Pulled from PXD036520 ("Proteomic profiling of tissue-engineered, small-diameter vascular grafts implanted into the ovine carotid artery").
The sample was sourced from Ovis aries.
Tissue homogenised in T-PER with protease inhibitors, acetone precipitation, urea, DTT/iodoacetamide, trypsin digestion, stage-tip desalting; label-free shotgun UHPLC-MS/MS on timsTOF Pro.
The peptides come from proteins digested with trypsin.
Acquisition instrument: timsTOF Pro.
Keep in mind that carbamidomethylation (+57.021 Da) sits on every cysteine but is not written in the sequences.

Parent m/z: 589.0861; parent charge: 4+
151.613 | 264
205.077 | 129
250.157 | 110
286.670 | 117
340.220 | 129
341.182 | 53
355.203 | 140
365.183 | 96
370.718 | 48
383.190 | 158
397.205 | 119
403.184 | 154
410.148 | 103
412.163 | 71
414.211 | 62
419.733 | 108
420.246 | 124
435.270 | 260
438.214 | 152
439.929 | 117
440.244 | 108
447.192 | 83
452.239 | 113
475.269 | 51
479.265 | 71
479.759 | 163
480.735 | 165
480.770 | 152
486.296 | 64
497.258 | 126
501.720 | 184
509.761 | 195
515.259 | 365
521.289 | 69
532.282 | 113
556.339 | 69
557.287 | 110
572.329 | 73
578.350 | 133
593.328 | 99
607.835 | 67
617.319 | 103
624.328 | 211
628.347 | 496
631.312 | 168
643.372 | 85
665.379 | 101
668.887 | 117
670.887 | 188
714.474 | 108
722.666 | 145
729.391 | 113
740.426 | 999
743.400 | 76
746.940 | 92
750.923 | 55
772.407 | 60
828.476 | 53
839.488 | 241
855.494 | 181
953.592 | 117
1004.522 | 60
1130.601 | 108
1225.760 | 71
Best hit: ITHYLLNFQTGLLVPAHIFR (prob. 90%)
Modified residues: none
Molecular formula: C113H173N29O26
Mass error: +2.0 ppm
Backbone bonds with an ion: 8 of 19
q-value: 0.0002
Order not fixed by the main ion series: I1-Y4, L6-Q9, T10-L13, I18-R20
Explained peaks:
y_4++ 286.670
y_6++ 370.718
int. HYL 414.211
b_7-NH3++ 419.733
y_7++ 420.246
y_3 435.270
b_4-H2O 497.258
b_4 515.259
b_9-NH3++ 557.287
y_4 572.329
b_5 628.347
y_5 643.372
y_6 740.426
y_7 839.488
b_9 1130.601